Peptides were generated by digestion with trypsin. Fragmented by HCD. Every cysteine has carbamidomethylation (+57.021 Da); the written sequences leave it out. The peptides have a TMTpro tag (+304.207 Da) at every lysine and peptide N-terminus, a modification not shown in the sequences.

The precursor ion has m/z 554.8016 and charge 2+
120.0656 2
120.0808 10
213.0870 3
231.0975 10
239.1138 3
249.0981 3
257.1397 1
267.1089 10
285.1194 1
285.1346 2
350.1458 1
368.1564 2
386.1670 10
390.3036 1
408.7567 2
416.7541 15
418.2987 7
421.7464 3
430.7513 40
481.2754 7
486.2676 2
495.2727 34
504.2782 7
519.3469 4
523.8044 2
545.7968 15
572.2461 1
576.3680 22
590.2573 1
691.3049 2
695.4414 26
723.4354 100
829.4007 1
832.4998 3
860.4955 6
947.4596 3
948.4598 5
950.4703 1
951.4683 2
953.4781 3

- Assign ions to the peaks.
  120.0656: y1
120.0808: immonium F
231.0975: y2-H2O
239.1138: internal-HE-CO
249.0981: internal-HE-H2O
257.1397: internal-FH-CO
267.1089: internal-HE
285.1346: internal-FH
368.1564: y3-H2O
386.1670: y3
390.3036: a1
418.2987: b1
421.7464: b5-H2O²⁺
430.7513: b5²⁺
486.2676: b6-H2O²⁺
495.2727: b6²⁺
519.3469: b2
545.7968: prec-H2O²⁺
572.2461: y5-H2O
576.3680: b3
590.2573: y5
691.3049: y6
695.4414: a4
723.4354: b4
832.4998: a5
860.4955: b5

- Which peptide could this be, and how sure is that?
  LTGFHET
ID confidence: confident, 99%

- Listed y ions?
  y1, y3, y5 and y6.

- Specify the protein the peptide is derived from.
  Glutamine synthetase (Glul, P15105), residues 300 to 306 (other genes whose proteins hold it: 1).